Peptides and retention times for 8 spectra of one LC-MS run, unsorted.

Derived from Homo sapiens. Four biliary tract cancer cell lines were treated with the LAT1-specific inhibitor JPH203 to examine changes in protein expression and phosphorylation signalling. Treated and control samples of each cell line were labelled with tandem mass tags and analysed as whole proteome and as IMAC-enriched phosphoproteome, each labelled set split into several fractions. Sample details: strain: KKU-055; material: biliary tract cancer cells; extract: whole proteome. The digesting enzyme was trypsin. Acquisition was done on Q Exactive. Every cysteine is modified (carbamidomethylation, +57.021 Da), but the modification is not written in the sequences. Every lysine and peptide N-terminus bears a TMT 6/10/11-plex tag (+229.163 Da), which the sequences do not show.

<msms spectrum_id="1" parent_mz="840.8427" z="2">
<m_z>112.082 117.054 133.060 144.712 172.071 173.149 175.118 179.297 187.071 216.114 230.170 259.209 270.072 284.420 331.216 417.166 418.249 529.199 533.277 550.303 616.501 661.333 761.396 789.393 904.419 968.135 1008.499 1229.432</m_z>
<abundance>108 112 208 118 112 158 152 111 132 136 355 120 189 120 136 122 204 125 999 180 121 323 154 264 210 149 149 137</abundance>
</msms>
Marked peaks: 133.060 -> y1, 331.216 -> b1, 418.249 -> b2, 533.277 -> b3, 661.333 -> b4, 789.393 -> b5, 904.419 -> b6, 529.199 -> y6-H2O, 761.396 -> a5, 172.071 -> internal GN, 187.071 -> internal GE, 230.170 -> intact tag
Potential peptides:
1. TSDQQDDDGGEGNN 99%
Recorded at 33.1 min

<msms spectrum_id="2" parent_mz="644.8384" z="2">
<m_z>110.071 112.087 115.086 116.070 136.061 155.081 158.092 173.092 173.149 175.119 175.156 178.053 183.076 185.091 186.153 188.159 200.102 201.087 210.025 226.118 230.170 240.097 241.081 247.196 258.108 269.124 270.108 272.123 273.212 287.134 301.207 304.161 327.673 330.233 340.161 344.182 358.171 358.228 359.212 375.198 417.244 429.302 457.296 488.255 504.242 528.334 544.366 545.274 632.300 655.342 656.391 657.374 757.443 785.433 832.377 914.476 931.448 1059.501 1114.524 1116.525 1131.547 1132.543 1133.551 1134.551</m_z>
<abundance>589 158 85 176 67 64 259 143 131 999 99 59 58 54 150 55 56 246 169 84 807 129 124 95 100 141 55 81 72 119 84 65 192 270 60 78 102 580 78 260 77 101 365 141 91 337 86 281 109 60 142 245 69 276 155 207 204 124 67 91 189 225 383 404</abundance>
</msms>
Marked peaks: 175.119 -> y1, 304.161 -> y2, 375.198 -> y3, 504.242 -> y4, 632.300 -> y5, 832.377 -> y7, 931.448 -> y8, 358.228 -> b1, 457.296 -> b2, 528.334 -> b3, 657.374 -> b4, 785.433 -> b5, 914.476 -> b6, 158.092 -> y1-NH3, 287.134 -> y2-NH3, 358.171 -> y3-NH3, 330.233 -> a1, 429.302 -> a2, 757.443 -> a5, 173.092 -> internal AQ(+0.98)-CO, 201.087 -> internal AQ(+0.98), 258.108 -> internal Q(+0.98)Q, 112.087 -> Imm-R-NH3, 230.170 -> intact tag
Potential peptides:
1. QVAQ(+0.98)QEAQ(+0.98)R 90%
2. QVAQQ(+0.98)EAQ(+0.98)R 10%
The fragments leave the site open.
Recorded at 42.8 min

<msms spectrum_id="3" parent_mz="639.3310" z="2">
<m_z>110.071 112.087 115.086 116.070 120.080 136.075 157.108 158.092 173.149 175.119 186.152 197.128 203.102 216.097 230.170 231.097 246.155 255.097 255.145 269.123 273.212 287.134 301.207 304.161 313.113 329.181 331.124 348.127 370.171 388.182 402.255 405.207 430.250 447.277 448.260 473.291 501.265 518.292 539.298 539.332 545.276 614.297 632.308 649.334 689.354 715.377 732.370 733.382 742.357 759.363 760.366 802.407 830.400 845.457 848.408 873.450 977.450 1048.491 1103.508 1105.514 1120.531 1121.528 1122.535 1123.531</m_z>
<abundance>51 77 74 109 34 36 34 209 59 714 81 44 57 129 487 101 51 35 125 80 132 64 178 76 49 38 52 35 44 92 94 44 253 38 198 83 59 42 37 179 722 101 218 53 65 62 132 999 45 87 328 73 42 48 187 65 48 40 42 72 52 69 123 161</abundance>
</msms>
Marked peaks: 175.119 -> y1, 304.161 -> y2, 405.207 -> y3, 518.292 -> y4, 733.382 -> y6, 848.408 -> y7, 977.450 -> y8, 301.207 -> b1, 430.250 -> b2, 545.276 -> b3, 632.308 -> b4, 760.366 -> b5, 873.450 -> b6, 157.108 -> y1-H2O, 158.092 -> y1-NH3, 287.134 -> y2-NH3, 388.182 -> y3-NH3, 501.265 -> y4-NH3, 715.377 -> y6-H2O, 830.400 -> y7-H2O, 614.297 -> b4-H2O, 742.357 -> b5-H2O, 273.212 -> a1, 402.255 -> a2, 732.370 -> a5, 845.457 -> a6, 203.102 -> internal TE-CO, 216.097 -> internal SQ, 231.097 -> internal TE, 313.113 -> internal N(+0.98)SQ-H2O, 329.181 -> internal SQL, 331.124 -> internal N(+0.98)SQ, 112.087 -> Imm-R-NH3, 230.170 -> intact tag
Potential peptides:
1. AEN(+0.98)SQLTER 99%
Recorded at 47.5 min

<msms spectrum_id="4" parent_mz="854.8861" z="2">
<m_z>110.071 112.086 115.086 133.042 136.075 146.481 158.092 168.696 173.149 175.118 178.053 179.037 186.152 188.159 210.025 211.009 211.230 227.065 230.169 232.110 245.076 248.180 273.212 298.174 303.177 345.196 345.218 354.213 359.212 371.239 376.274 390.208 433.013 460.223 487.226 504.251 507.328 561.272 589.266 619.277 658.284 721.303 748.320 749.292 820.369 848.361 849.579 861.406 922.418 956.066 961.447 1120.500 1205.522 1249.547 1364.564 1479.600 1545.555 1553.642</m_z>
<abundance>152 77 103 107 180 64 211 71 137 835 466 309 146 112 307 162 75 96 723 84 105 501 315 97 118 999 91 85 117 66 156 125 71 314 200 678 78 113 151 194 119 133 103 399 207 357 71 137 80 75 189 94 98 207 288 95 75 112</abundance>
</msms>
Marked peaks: 175.118 -> y1, 303.177 -> y2, 390.208 -> y3, 504.251 -> y4, 619.277 -> y5, 748.320 -> y6, 861.406 -> y7, 1120.500 -> y9, 1249.547 -> y10, 1364.564 -> y11, 345.196 -> b1, 460.223 -> b2, 589.266 -> b3, 749.292 -> b4, 848.361 -> b5, 961.447 -> b6, 1205.522 -> b8, 158.092 -> y1-NH3, 487.226 -> y4-NH3, 561.272 -> a3, 721.303 -> a4, 820.369 -> a5, 227.065 -> internal DE-H2O, 245.076 -> internal DE, 112.086 -> Imm-R-NH3, 133.042 -> Imm-C(cam), 230.169 -> intact tag
Potential peptides:
1. N(+0.98)DECVLEDNSQR 99%
Recorded at 66.0 min

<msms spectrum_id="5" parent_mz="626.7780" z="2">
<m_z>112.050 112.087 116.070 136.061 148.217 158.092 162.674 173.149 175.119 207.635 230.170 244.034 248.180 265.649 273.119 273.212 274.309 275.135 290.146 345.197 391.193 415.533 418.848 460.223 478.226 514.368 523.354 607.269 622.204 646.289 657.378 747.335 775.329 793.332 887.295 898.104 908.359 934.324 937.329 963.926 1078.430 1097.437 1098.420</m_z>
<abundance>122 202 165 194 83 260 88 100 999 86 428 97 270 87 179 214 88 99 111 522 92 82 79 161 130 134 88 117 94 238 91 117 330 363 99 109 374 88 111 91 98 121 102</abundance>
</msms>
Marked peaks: 175.119 -> y1, 290.146 -> y2, 391.193 -> y3, 478.226 -> y4, 607.269 -> y5, 793.332 -> y7, 908.359 -> y8, 345.197 -> b1, 460.223 -> b2, 646.289 -> b4, 775.329 -> b5, 1078.430 -> b8, 158.092 -> y1-NH3, 273.119 -> y2-NH3, 747.335 -> a5, 112.087 -> Imm-R-NH3, 230.170 -> intact tag
Potential peptides:
1. N(+0.98)DGEESTDR 99%
Recorded at 30.9 min

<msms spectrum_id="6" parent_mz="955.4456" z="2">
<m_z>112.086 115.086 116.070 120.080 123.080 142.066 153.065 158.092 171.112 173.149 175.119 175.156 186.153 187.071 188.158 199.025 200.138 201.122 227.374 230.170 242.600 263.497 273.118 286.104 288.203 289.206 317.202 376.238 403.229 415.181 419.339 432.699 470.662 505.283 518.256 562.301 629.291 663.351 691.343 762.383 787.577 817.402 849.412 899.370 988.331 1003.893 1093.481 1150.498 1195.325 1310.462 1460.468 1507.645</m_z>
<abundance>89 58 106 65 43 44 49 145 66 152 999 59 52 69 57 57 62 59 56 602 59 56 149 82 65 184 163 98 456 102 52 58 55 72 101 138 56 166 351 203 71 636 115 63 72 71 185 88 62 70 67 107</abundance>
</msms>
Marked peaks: 175.119 -> y1, 403.229 -> y3, 518.256 -> y4, 817.402 -> y7, 317.202 -> b1, 505.283 -> b3, 562.301 -> b4, 691.343 -> b5, 762.383 -> b6, 849.412 -> b7, 1093.481 -> b9, 1150.498 -> b10, 1507.645 -> b13, 158.092 -> y1-NH3, 273.118 -> y2-NH3, 629.291 -> y5-H2O, 289.206 -> a1, 376.238 -> a2, 663.351 -> a5, 171.112 -> internal GL, 187.071 -> internal GE, 415.181 -> internal EN(+0.98)GL, 112.086 -> Imm-R-NH3, 230.170 -> intact tag
Potential peptides:
1. SSTGEASEN(+0.98)GLEDIDR 99%
Recorded at 77.6 min

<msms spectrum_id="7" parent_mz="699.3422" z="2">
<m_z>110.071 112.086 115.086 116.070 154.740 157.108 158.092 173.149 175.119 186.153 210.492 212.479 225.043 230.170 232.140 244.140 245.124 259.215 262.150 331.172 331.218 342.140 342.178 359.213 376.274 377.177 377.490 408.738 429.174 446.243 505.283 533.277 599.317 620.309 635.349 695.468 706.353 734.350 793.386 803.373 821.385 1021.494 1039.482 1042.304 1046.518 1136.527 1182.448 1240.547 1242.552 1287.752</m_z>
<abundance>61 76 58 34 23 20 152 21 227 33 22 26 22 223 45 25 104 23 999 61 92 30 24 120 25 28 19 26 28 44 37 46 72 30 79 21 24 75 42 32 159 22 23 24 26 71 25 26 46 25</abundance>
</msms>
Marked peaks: 175.119 -> y1, 262.150 -> y2, 377.177 -> y3, 359.213 -> b1, 446.243 -> b2, 533.277 -> b3, 620.309 -> b4, 734.350 -> b5, 821.385 -> b6, 1021.494 -> b8, 1136.527 -> b9, 157.108 -> y1-H2O, 158.092 -> y1-NH3, 244.140 -> y2-H2O, 245.124 -> y2-NH3, 803.373 -> b6-H2O, 331.218 -> a1, 505.283 -> a3, 706.353 -> a5, 793.386 -> a6, 112.086 -> Imm-R-NH3, 230.170 -> intact tag
Potential peptides:
1. ESSSNSLSN(+0.98)SR 99%
Recorded at 37.5 min

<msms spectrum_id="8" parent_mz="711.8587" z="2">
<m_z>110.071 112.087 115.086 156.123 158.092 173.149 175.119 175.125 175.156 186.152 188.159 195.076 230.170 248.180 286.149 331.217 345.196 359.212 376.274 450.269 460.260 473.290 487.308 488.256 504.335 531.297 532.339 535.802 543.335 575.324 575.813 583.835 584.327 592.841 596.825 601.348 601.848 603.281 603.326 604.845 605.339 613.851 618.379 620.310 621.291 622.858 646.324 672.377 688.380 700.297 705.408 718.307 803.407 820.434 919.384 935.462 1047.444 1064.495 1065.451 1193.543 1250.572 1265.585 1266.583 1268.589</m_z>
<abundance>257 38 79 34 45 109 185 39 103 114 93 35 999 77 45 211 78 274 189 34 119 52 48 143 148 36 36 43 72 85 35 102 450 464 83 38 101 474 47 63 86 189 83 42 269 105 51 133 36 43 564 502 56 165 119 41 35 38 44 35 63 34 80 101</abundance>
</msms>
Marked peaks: 376.274 -> y1, 504.335 -> y2, 618.379 -> y3, 705.408 -> y4, 820.434 -> y5, 935.462 -> y6, 1064.495 -> y7, 359.212 -> b1, 488.256 -> b2, 603.281 -> b3, 718.307 -> b4, 919.384 -> b6, 1047.444 -> b7, 487.308 -> y2-NH3, 601.348 -> y3-NH3, 688.380 -> y4-NH3, 803.407 -> y5-NH3, 700.297 -> b4-H2O, 331.217 -> a1, 460.260 -> a2, 230.170 -> intact tag
Potential peptides:
1. EEDN(+0.98)SNQK 99%
Recorded at 40.4 min